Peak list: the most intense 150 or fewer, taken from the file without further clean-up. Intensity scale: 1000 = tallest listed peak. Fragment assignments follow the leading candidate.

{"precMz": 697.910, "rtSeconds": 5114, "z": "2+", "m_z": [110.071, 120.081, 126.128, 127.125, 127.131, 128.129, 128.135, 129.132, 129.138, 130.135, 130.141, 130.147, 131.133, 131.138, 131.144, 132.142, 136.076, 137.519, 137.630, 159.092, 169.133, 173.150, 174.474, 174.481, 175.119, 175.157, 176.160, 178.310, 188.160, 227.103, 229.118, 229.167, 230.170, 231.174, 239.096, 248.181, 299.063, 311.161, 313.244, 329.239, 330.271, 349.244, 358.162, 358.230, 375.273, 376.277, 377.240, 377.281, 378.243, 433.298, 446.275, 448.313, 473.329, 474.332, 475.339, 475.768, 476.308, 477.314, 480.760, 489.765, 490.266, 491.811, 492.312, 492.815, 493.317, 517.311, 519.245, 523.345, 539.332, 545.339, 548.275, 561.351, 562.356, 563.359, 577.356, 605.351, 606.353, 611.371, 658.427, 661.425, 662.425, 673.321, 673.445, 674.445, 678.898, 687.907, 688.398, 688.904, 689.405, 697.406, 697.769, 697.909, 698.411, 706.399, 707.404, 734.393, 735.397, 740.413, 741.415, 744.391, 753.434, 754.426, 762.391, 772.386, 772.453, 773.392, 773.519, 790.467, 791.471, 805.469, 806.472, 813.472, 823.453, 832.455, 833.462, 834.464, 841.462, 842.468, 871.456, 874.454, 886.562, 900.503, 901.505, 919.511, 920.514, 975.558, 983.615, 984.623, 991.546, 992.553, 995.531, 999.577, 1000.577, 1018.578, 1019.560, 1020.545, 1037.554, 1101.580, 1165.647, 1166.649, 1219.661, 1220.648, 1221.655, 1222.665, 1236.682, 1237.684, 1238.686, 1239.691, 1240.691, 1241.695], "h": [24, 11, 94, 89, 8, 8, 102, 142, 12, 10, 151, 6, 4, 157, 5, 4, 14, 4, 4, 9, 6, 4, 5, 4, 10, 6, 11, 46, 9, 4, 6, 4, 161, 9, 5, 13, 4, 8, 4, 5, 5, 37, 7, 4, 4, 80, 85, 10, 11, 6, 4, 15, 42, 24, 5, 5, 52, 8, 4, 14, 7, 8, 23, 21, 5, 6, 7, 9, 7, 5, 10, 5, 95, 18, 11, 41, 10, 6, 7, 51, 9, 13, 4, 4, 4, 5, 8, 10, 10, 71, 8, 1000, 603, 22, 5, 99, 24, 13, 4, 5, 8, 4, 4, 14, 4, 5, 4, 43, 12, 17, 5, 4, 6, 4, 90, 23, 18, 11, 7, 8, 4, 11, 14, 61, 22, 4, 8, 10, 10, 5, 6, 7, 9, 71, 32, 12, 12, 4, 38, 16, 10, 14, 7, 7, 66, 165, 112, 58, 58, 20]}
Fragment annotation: imm(F) at 120.081; reporter ion at 126.128; reporter ion at 127.125; reporter ion at 127.131; reporter ion at 128.129; reporter ion at 128.135; reporter ion at 129.132; reporter ion at 129.138; reporter ion at 130.135; reporter ion at 130.141; reporter ion at 130.147; reporter ion at 131.133; reporter ion at 131.138; reporter ion at 131.144; reporter ion 13C at 132.142; imm(W) at 159.092; internal-VE at 229.118; tag ion at 230.170; tag ion 13C at 231.174; a1 at 349.244; internal-VEE at 358.162; y1 at 376.277; b1 at 377.240; y1 13C at 377.281; b1 13C at 378.243; a2 at 448.313; b2 at 476.308; b2 13C at 477.314; y2 at 562.356; y2 13C at 563.359; a3 at 577.356; b3 at 605.351; b3 13C at 606.353; y3 at 661.425; y3 13C at 662.425; prec-H2O(2+) at 688.904; prec-H2O(2+) 13C at 689.405; prec(2+) at 697.909; prec(2+) 13C at 698.411; a4 at 706.399; a4 13C at 707.404; b4 at 734.393; b4 13C at 735.397; y4-H2O at 772.453; y4 at 790.467; y4 13C at 791.471; a5 at 805.469; a5 13C at 806.472; b5 at 833.462; b5 13C at 834.464; y5-H2O at 901.505; y5 at 919.511; y5 13C at 920.514; y6-H2O at 1000.577; y6 at 1018.578
Proposed peptide: (tmt)-FVEEVWK(tmt) (prob. 99%)
Calculated monoisotopic mass: 1393.8011 Da | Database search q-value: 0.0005 | Precursor neutral mass: 1393.805 Da
Probably mixed in: (tmt)-EC(cam)PGVVSC(cam)SDILVLSAR (3+, m/z 697.70): y1 at 175.119; y4 at 446.275; b2 at 519.245; y5 at 545.339; y6 at 658.427; b4 at 673.321; b5 at 772.386; b6 at 871.456

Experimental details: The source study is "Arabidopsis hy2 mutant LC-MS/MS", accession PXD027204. The sample under study is from Arabidopsis thaliana. Sample details: strain: Col-4; material: seedlings; genotype: wild type; medium: half-strength Murashige and Skoog, 1% sucrose, agar; fraction: 5. Cleavage enzyme: trypsin. The instrument in this experiment was Orbitrap Fusion Lumos; ions were fragmented by HCD.